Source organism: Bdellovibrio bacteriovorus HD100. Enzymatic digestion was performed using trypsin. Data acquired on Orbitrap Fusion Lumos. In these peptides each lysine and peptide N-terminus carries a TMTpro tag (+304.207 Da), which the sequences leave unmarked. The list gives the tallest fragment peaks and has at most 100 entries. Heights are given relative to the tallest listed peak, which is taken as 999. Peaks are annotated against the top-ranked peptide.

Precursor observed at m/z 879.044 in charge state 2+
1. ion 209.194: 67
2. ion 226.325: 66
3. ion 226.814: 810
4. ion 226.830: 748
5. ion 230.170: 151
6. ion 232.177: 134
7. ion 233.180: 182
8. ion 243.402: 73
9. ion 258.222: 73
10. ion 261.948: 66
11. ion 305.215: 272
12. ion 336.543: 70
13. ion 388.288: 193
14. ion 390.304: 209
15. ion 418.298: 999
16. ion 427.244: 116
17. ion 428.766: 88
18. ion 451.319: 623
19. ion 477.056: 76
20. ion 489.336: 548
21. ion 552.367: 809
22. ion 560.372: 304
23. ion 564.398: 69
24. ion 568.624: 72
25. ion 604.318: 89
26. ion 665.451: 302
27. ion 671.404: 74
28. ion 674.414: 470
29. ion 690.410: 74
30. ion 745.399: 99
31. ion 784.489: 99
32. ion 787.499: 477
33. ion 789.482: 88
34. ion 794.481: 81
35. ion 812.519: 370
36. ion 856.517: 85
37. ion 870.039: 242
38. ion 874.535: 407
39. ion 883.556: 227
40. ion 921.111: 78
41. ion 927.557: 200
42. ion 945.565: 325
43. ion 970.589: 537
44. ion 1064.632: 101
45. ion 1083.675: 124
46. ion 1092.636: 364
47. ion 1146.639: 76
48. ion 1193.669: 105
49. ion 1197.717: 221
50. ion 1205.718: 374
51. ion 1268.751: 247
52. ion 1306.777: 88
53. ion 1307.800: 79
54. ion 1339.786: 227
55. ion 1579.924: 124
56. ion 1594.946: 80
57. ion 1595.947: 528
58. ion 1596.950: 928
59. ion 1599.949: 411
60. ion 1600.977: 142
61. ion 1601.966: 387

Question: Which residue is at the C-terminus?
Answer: The residue is lysine (K).

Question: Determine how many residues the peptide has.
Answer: Its length is 11 residues.

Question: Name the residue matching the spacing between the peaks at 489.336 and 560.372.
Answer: The separation is 71.036, consistent with alanine (A) at residue mass 71.037.

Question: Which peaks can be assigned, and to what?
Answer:
- 418.298: b1
- 552.367: y2
- 451.319: y1
- 489.336: b2
- 970.589: y6
- 787.499: b5
- 674.414: b4
- 874.535: b6
- 1205.718: b9
- 812.519: y4
- 1092.636: b8
- 945.565: b7
- 560.372: b3
- 665.451: y3
- 305.215: cleaved tag
- 1268.751: y9
- 870.039: precursor-H2O(2+)
- 883.556: y5
- 1339.786: y10
- 1197.717: y8
- 390.304: a1
- 927.557: b7-H2O
- 1083.675: y7
- 1306.777: b10
- 856.517: b6-H2O

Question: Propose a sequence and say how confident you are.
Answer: LAANLSAFITK
Estimated confidence: confident, 99%

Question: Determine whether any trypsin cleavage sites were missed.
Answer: Missed sites: 0.

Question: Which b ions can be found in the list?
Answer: b1, b2, b3, b4, b5, b6, b7, b8, b9 and b10.

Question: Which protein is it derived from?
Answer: VWFA domain-containing protein (Bd0625, Q6MQ58), residues 105 to 115.

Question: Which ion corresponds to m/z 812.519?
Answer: The signal at m/z 812.519 corresponds to y4, namely the last 4 residues (FITK), charge 1+.